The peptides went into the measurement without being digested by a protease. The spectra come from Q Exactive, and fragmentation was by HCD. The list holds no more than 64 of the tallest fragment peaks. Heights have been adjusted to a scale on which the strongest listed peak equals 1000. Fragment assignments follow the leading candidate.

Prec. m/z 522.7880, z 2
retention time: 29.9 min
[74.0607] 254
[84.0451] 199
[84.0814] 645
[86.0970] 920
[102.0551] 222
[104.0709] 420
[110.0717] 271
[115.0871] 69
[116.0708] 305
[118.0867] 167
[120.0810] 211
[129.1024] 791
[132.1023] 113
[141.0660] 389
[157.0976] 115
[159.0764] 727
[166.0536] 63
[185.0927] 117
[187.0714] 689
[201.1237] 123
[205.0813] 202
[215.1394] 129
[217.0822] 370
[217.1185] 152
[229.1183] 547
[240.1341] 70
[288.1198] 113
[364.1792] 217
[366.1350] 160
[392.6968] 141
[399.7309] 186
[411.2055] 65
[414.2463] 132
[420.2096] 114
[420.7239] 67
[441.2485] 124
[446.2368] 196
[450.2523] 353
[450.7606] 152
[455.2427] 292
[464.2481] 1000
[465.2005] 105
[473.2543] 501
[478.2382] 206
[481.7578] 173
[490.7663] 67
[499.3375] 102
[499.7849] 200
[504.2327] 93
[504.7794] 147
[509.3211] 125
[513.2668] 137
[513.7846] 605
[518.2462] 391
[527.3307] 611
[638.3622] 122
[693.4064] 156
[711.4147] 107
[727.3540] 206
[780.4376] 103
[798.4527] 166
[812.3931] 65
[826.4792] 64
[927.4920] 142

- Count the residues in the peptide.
  Its length is 9 residues.

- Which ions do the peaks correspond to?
  118.0867: y1 +V; 518.2462: y5; 414.2463: b3 +REK; 527.3307: b4 +L; 711.4147: b6 +PS; 798.4527: b7 +S; 399.7309: b7++; 927.4920: b8 +E; 464.2481: b8++; 229.1183: y2-H2O; 509.3211: b4-H2O; 693.4064: b6-H2O; 780.4376: b7-H2O; 455.2427: b8-H2O++; 499.3375: a4; 513.7846: p-H2O++; 84.0451: Imm-E-H2O; 84.0814: Imm-K-NH3; 86.0970: Imm-L/I; 102.0551: Imm-E

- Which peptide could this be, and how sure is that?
  REKLPSSEV
P(correct): 99%
Close rivals: none in contention

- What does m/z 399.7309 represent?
  The ion b7++ gives the peak at m/z 399.7309; it corresponds to the first 7 residues (REKLPSS), charge 2+.

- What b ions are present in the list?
  b3, b4, b6, b7 and b8.